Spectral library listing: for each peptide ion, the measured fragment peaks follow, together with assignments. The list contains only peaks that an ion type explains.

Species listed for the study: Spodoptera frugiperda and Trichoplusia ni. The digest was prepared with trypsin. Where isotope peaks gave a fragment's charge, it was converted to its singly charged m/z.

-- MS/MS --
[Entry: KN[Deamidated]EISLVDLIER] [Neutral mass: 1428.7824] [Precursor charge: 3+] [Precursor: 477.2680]
# m/z	Intensity	ion
173.128	1.06	int(IS-CO)
175.119	11.71	y1+
201.123	9.07	int(IS)
215.102	3.45	int(VD)
226.118	2.27	b2-H2O+
229.119	3.62	int(DL)
243.134	2.04	int(EI)
244.130	2.60	b2+
245.077	2.12	int(N[Deamidated]E)
287.135	4.46	y2-NH3+
304.162	16.16	y2+
328.187	2.78	int(LVD)
358.160	2.04	int(N[Deamidated]EI)
373.172	3.69	b3+
400.219	1.05	y3-NH3+
417.246	36.87	y3+
486.257	10.27	b4+
530.331	35.13	y4+
555.277	15.65	b5-H2O+
573.288	21.63	b5+
627.347	2.35	y5-H2O+
645.357	100.00	y5+
658.373	4.43	a6+
668.363	9.29	b6-H2O+
686.373	58.11	b6+
726.410	1.76	y6-H2O+
744.426	22.16	y6+
785.448	4.56	b7+
857.505	2.07	y7+
900.470	16.37	b8+
1013.557	2.04	b9+
Match confidence: 0.99

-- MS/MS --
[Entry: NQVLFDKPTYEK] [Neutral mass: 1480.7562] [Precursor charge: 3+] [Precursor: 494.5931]
# m/z	Intensity	ion
120.081	19.85	immonium F
129.102	70.07	y1-H2O+
136.076	14.59	immonium Y
147.113	36.43	y1+
226.083	12.45	b2-NH3+
243.109	14.86	b2+
263.102	9.68	int(FD)
319.164	10.36	y5++
620.328	15.71	y10++
637.321	72.41	y5+
880.449	18.47	y7+
1027.512	100.00	y8+
1140.596	60.74	y9+
Match confidence: 0.99